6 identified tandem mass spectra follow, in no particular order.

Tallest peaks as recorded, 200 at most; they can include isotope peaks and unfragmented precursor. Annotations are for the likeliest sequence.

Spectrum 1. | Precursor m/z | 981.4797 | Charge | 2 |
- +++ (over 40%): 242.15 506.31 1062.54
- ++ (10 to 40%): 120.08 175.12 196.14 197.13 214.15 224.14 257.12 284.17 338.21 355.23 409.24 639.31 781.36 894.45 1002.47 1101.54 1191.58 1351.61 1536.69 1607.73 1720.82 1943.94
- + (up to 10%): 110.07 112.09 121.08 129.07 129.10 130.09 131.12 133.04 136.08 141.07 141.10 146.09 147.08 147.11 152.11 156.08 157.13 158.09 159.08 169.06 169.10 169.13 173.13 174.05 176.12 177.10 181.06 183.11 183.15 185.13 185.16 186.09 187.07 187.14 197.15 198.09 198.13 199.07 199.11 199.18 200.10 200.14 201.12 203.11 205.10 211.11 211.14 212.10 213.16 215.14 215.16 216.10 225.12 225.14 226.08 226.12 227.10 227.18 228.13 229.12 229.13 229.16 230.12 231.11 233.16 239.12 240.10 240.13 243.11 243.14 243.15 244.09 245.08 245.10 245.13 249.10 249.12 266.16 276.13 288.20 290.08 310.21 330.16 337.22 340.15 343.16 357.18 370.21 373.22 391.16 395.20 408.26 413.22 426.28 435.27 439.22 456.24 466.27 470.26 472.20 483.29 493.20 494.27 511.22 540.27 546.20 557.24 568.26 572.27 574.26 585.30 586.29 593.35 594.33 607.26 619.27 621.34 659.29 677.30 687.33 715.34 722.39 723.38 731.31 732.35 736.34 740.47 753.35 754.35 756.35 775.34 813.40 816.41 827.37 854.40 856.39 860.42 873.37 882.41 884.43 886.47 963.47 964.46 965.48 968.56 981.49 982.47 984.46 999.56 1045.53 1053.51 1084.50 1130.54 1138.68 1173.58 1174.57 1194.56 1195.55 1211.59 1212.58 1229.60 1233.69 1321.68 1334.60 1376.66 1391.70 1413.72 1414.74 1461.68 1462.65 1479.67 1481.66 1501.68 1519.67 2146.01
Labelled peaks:
| m/z | ion |
|---|---|
| 1062.54 | y9 |
| 242.15 | b2 |
| 506.31 | y4 |
| 1536.69 | y13 |
| 214.15 | a2 |
| 1351.61 | y11 |
| 355.23 | b3 |
| 1607.73 | y14 |
| 338.21 | b3-NH3 |
| 781.36 | y6 |
| 1191.58 | y10 |
| 175.12 | y1 |
| 224.14 | b2-H2O |
| 409.24 | b4-NH3 |
| 1720.82 | y15 |
| 120.08 | Imm-F |
| 894.45 | y7 |
| 257.12 | int(AGQ) |
| 337.22 | b3-H2O |
| 129.07 | int(AG) |
| 225.12 | b2-NH3 |
| 186.09 | int(GQ) |
| 185.13 | int(LA) |
| 466.27 | b5-NH3 |
| 227.18 | int(LL) |
| 965.48 | y8 |
| 290.08 | int(C(+57.02)E) |
| 621.34 | y5 |
| 408.26 | b4-H2O |
| 1479.67 | y12 |
| 370.21 | int(LAGQ) |
| 754.35 | b7-NH3 |
| 288.20 | y2 |
| 1462.65 | y12-NH3 |
| 435.27 | y3 |
| 1519.67 | y13-NH3 |
| 243.15 | b2 iso1 |
| 215.16 | a2 iso1 |
| 981.49 | precursor 2+ |
| 1334.60 | y11-NH3 |
| 199.18 | int(LL-CO) |
| 157.13 | int(LA-CO) |
| 133.04 | Imm-C(cam) |
| 1173.58 | y10-H2O |
| 483.29 | b5 |
| 882.41 | b8-H2O |
| 169.10 | int(PA) |
| 557.24 | int(PAIC(+57.02)D) |
| 593.35 | b6-H2O |
| 158.09 | y1-NH3 |
| 227.10 | int(EP) |
| 141.10 | int(PA-CO) |
| 225.14 | b2-H2O iso1 |
| 187.07 | int(DA) |
| 121.08 | Imm-F iso1 |
| 176.12 | y1 iso1 |
| 199.11 | int(EP-CO) |
| 159.08 | int(DA-CO) |
| 112.09 | Imm-R-NH3 |
Assignment: QLLAGQC(+57.02)EPAIC(+57.02)DAFLR (prob. 99%)
Calculated monoisotopic mass: 1960.9499 Da | Taxon: Spodoptera frugiperda

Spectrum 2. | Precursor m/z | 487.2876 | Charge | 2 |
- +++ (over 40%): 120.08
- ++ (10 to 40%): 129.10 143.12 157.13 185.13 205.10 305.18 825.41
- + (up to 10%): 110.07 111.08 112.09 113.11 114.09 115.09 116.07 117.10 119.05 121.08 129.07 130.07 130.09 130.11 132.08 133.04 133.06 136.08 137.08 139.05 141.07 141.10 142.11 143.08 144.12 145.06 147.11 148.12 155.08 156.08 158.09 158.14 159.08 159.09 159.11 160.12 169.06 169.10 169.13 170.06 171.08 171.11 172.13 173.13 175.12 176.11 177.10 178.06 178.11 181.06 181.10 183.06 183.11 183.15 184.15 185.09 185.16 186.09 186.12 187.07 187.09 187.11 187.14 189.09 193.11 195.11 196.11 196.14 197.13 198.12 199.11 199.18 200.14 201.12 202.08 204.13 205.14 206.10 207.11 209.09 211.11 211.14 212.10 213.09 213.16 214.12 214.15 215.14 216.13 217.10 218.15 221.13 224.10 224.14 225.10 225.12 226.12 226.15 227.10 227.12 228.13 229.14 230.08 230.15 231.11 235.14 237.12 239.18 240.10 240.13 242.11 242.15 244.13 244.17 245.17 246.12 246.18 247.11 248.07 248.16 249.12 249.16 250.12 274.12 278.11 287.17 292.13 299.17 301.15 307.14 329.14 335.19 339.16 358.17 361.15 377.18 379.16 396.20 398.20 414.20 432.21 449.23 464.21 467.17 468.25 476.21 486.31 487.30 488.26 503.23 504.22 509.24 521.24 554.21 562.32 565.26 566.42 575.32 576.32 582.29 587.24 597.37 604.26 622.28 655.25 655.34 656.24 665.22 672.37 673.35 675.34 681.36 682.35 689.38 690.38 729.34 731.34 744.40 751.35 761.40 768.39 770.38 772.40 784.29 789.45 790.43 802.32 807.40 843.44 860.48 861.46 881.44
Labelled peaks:
| m/z | ion |
|---|---|
| 185.13 | b2 |
| 157.13 | a2 |
| 129.10 | y1-H2O |
| 147.11 | y1 |
| 562.32 | y5 |
| 673.35 | y6-NH3 |
| 449.23 | y4 |
| 690.38 | y6 |
| 130.09 | y1-NH3 |
| 789.45 | y7 |
| 860.48 | y8 |
| 335.19 | y3 |
| 672.37 | y6-H2O |
| 299.17 | int(AVQ) |
| 432.21 | y4-NH3 |
| 248.16 | y2 |
| 158.14 | a2 iso1 |
| 230.15 | y2-H2O |
| 130.11 | y1-H2O iso1 |
| 148.12 | y1 iso1 |
| 225.12 | y4 2+ |
Assignment: LAVQINSTK (prob. 99%)
Calculated monoisotopic mass: 972.5604 Da

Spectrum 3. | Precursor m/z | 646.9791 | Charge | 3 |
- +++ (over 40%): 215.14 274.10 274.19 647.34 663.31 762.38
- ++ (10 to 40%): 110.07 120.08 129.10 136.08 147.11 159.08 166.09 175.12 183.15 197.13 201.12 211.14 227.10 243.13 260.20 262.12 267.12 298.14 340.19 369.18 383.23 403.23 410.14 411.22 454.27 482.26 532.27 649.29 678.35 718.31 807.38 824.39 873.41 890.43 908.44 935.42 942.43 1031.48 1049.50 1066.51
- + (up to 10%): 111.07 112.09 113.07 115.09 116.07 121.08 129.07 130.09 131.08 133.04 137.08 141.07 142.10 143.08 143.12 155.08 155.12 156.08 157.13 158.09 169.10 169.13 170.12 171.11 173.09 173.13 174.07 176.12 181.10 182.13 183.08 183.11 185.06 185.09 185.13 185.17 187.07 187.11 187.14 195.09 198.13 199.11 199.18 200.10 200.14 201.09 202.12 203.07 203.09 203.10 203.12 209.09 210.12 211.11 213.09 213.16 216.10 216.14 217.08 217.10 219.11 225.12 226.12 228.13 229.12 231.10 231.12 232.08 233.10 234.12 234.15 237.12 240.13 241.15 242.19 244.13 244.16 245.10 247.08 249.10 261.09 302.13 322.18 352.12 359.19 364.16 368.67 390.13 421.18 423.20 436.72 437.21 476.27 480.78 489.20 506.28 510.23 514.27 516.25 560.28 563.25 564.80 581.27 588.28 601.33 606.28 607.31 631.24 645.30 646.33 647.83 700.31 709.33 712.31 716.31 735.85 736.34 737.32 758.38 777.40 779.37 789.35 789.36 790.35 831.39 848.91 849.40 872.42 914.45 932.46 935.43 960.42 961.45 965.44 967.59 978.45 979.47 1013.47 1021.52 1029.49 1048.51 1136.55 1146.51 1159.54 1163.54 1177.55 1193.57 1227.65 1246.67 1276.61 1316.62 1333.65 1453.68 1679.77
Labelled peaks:
| m/z | ion |
|---|---|
| 663.31 | b6 |
| 215.14 | a2 |
| 762.38 | y6 |
| 274.10 | int(DSA) |
| 274.19 | y2 |
| 532.27 | y4 |
| 175.12 | y1 |
| 340.19 | b3 |
| 873.41 | b8-H2O |
| 227.10 | int(PE) |
| 211.14 | int(LP) |
| 890.43 | y7 |
| 110.07 | Imm-H |
| 649.29 | int(PEHGLD) |
| 183.15 | int(LP-CO) |
| 159.08 | int(SA) |
| 403.23 | y3 |
| 201.12 | int(LD-CO) |
| 1031.48 | b10-H2O |
| 243.13 | b2 |
| 1049.50 | b10 |
| 1177.55 | b11 |
| 131.08 | int(SA-CO) |
| 436.72 | y7-H2O 2+ |
| 588.28 | b5-H2O |
| 158.09 | y1-NH3 |
| 261.09 | int(ME) |
| 364.16 | int(PEH) |
| 225.12 | b2-H2O |
| 1159.54 | b11-H2O |
| 200.14 | int(QV-CO) |
| 758.38 | b7-H2O |
| 1333.65 | y12 |
| 199.11 | int(PE-CO) |
| 735.85 | y13 2+ |
| 216.14 | a2 iso1 |
| 423.20 | int(HGLD) |
| 203.12 | int(VM-CO) |
| 200.10 | int(AQ) |
| 228.13 | int(QV) |
| 390.13 | int(MEE) |
| 322.18 | b3-H2O |
| 141.07 | int(SA-H2O) |
| 645.30 | b6-H2O |
| 1048.51 | y9 |
| 1163.54 | y10 |
| 514.27 | y4-H2O |
| 195.09 | int(HG) |
| 516.25 | b10-H2O 2+ |
| 202.12 | y3 2+ |
| 229.12 | int(LD) |
| 437.21 | b8-H2O 2+ |
| 489.20 | int(VMEE) |
| 978.45 | b9 |
| 233.10 | int(ME-CO) |
| 872.42 | y7-H2O |
| 421.18 | int(PEHG) |
| 1453.68 | y13-NH3 |
| 848.91 | y15 2+ |
| 185.06 | int(DS-H2O) |
| 231.12 | int(VM) |
| 1679.77 | y15-NH3 |
| 176.12 | y1 iso1 |
| 171.11 | int(GL) |
| 143.12 | int(GL-CO) |
| 111.07 | Imm-H iso1 |
| 1276.61 | b12 |
| 203.07 | int(DS) |
| 112.09 | Imm-R-NH3 |
| 1316.62 | y12-NH3 |
| 1146.51 | y10-NH3 |
| 209.09 | int(PE-H2O) |
Assignment: ELPEHGLDSAQVMEEVR (prob. 99%)
Calculated monoisotopic mass: 1937.9153 Da | Taxon: Spodoptera frugiperda

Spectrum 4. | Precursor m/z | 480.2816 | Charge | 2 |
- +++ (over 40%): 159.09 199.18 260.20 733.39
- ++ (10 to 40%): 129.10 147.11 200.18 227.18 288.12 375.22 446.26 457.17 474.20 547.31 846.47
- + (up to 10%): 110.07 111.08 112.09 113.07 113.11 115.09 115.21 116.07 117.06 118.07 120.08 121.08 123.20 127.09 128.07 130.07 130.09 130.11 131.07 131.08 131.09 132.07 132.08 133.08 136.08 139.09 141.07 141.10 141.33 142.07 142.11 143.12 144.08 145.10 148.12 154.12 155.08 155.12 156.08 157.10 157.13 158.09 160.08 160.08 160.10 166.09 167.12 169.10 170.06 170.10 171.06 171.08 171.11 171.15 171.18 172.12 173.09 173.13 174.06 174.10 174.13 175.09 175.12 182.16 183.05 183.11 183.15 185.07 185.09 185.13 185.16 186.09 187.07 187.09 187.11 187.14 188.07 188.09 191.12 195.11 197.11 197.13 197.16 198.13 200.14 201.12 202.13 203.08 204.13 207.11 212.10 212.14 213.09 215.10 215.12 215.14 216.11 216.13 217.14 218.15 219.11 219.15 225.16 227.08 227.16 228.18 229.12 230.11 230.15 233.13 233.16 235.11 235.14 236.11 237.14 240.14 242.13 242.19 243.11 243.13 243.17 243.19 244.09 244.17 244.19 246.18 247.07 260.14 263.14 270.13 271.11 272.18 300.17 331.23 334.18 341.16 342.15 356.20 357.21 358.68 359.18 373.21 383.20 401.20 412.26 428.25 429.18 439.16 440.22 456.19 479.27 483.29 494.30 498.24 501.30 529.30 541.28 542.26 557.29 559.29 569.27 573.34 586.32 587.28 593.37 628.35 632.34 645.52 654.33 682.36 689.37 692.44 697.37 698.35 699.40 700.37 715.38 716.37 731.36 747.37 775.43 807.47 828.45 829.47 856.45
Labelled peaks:
| m/z | ion |
|---|---|
| 199.18 | a2 |
| 733.39 | y6 |
| 260.20 | y2 |
| 159.09 | Imm-W |
| 547.31 | y5 |
| 147.11 | y1 |
| 129.10 | y1-H2O |
| 446.26 | y4 |
| 474.20 | int(WTAD) |
| 288.12 | int(TAD) |
| 227.18 | b2 |
| 375.22 | y3 |
| 846.47 | y7 |
| 200.18 | a2 iso1 |
| 130.09 | y1-NH3 |
| 401.20 | int(TADL) |
| 300.17 | int(LW) |
| 242.19 | y2-H2O |
| 715.38 | y6-H2O |
| 160.10 | Imm-W iso1 |
| 272.18 | int(LW-CO) |
| 358.68 | y6-NH3 2+ |
| 716.37 | y6-NH3 |
| 201.12 | int(DL-CO) |
| 173.09 | int(TA) |
| 529.30 | y5-H2O |
| 228.18 | b2 iso1 |
| 357.21 | y3-H2O |
| 148.12 | y1 iso1 |
| 145.10 | int(TA-CO) |
| 428.25 | y4-H2O |
| 130.11 | y1-H2O iso1 |
| 215.12 | y4-NH3 2+ |
| 229.12 | int(DL) |
| 700.37 | b6 |
| 243.17 | y2-NH3 |
| 187.07 | int(AD) |
| 682.36 | b6-H2O |
| 155.08 | int(TA-H2O) |
| 174.10 | int(TA) iso1 |
| 202.13 | int(DL-CO) iso1 |
Assignment: LLWTADLK (prob. 99%)
Calculated monoisotopic mass: 958.5488 Da

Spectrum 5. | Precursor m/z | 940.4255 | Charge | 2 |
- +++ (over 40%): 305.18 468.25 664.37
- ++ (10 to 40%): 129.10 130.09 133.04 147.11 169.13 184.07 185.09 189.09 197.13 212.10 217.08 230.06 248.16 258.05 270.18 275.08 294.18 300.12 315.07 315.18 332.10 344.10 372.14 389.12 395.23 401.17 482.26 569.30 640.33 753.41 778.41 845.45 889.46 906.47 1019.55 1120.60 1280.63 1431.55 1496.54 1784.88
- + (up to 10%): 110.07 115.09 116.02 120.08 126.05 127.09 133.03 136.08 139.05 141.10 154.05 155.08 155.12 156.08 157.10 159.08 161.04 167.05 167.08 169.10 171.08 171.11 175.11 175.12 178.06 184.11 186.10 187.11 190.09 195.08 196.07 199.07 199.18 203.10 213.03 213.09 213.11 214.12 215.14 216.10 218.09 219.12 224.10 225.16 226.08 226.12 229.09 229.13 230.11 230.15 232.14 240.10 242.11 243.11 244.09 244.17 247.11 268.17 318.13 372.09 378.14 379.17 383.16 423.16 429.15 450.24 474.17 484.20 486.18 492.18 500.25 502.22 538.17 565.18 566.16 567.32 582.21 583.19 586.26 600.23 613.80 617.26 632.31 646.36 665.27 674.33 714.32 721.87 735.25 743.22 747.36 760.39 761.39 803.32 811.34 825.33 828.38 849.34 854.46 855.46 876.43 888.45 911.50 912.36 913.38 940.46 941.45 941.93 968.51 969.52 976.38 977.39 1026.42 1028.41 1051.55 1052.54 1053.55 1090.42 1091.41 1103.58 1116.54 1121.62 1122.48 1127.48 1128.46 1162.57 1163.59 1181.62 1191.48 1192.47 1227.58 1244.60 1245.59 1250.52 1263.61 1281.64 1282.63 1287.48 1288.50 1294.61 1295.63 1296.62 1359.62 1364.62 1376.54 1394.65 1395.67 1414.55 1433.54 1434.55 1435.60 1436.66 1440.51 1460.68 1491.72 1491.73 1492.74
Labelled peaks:
| m/z | ion |
|---|---|
| 664.37 | y6 |
| 468.25 | y4 |
| 305.18 | y3 |
| 778.41 | y7 |
| 133.04 | a1 |
| 147.11 | y1 |
| 212.10 | int(PN) |
| 129.10 | y1-H2O |
| 1019.55 | y9 |
| 332.10 | b3 |
| 275.08 | b2 |
| 169.13 | int(PV-CO) |
| 130.09 | y1-NH3 |
| 906.47 | y8 |
| 1120.60 | y10 |
| 197.13 | int(PV) |
| 248.16 | y2 |
| 315.07 | b3-NH3 |
| 1280.63 | y11 |
| 258.05 | b2-NH3 |
| 389.12 | b4 |
| 583.19 | b6-NH3 |
| 136.08 | Imm-Y |
| 761.39 | y7-NH3 |
| 184.11 | int(PN-CO) |
| 1491.73 | y13 |
| 1492.74 | y13 iso1 |
| 567.32 | y5 |
| 646.36 | y6-H2O |
| 450.24 | y4-H2O |
| 243.11 | int(QN) |
| 215.14 | int(TL) |
| 230.15 | y2-H2O |
| 582.21 | b6-H2O |
| 159.08 | int(GT) |
| 213.11 | int(PN) iso1 |
| 127.09 | int(GP-CO) |
| 486.18 | b5 |
| 429.15 | int(GPNC(+57.02)) |
| 1263.61 | y11-NH3 |
| 1103.58 | y10-NH3 |
| 155.08 | int(GP) |
| 632.31 | y11-NH3 2+ |
| 714.32 | int(PNC(+57.02)TLQ) |
| 888.45 | y8-H2O |
| 229.09 | int(NGG) |
| 586.26 | int(PNC(+57.02)TL) |
| 743.22 | b7-NH3 |
Assignment: C(+57.02)NGGPNC(+57.02)TLQNPVYGTK (prob. 90%); else C(+57.02)NGGPNC(+57.02)TIQNPVYGTK (prob. 10%)
I/L variants: identical fragment masses.
Calculated monoisotopic mass: 1878.8353 Da

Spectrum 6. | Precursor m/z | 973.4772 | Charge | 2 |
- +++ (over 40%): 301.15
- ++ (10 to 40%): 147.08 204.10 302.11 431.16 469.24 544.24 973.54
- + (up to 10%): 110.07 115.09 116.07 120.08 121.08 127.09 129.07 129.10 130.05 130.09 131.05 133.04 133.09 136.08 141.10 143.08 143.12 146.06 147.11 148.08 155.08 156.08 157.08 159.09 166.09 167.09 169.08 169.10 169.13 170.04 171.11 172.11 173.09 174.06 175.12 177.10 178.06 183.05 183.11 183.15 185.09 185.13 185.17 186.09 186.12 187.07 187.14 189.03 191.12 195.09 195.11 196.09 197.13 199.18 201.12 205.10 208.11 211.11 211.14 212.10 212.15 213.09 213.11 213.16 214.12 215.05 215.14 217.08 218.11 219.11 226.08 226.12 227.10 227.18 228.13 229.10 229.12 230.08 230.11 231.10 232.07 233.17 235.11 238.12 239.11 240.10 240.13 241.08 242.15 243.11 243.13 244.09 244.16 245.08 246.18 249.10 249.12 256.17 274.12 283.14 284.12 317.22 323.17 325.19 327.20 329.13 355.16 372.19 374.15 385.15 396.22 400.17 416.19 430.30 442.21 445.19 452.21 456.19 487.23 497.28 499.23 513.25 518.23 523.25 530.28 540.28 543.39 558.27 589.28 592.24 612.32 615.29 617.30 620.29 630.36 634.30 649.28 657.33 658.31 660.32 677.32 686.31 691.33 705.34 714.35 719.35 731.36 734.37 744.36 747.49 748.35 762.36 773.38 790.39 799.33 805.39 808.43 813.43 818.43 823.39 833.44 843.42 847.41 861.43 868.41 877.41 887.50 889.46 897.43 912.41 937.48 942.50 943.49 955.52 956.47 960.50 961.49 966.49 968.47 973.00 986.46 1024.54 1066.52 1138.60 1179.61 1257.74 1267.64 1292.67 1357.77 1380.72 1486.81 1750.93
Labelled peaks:
| m/z | ion |
|---|---|
| 301.15 | y3 |
| 469.24 | y5 |
| 147.08 | y1 |
| 204.10 | y2 |
| 445.19 | b5 |
| 284.12 | y3-NH3 |
| 355.16 | y4-NH3 |
| 155.08 | int(PG) |
| 558.27 | b6 |
| 120.08 | Imm-F |
| 523.25 | y6-NH3 |
| 130.05 | y1-NH3 |
| 283.14 | y3-H2O |
| 374.15 | b4 |
| 762.36 | b8 |
| 372.19 | y4 |
| 861.43 | b9 |
| 540.28 | y6 |
| 169.10 | int(AP) |
| 823.39 | y9 |
| 705.34 | b7 |
| 187.07 | y2-NH3 |
| 136.08 | Imm-Y |
| 213.09 | int(PD) |
| 986.46 | y10 |
| 141.10 | int(AP-CO) |
| 530.28 | a6 |
| 232.07 | int(AC(+57.02)) |
| 452.21 | y5-NH3 |
| 256.17 | int(AAL) |
| 205.10 | y2 iso1 |
| 323.17 | int(PAPG) |
| 133.04 | Imm-C(cam) |
| 843.42 | b9-H2O |
| 734.37 | a8 |
| 127.09 | int(PG-CO) |
| 960.50 | b10 |
| 240.13 | int(AAP) |
| 226.12 | int(APG) |
| 148.08 | y1 iso1 |
| 115.09 | a2 |
| 805.39 | y9-H2O |
| 833.44 | a9 |
| 185.13 | int(AL) |
| 121.08 | Imm-F iso1 |
| 129.07 | y1-H2O |
| 186.09 | y2-H2O |
| 143.08 | b2 |
| 185.09 | int(PD-CO) |
| 131.05 | y1-NH3 iso1 |
Assignment: AAC(+57.02)AALFGVVYPDAAPAPGQ (prob. 99%)
Calculated monoisotopic mass: 1944.9404 Da | Taxon: Spodoptera frugiperda

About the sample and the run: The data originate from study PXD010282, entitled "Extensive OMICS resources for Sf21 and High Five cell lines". Species in the dataset: Spodoptera frugiperda and Trichoplusia ni. The protease used was trypsin. Processing: isotope clusters collapsed and converted to charge 1; other peaks left as measured.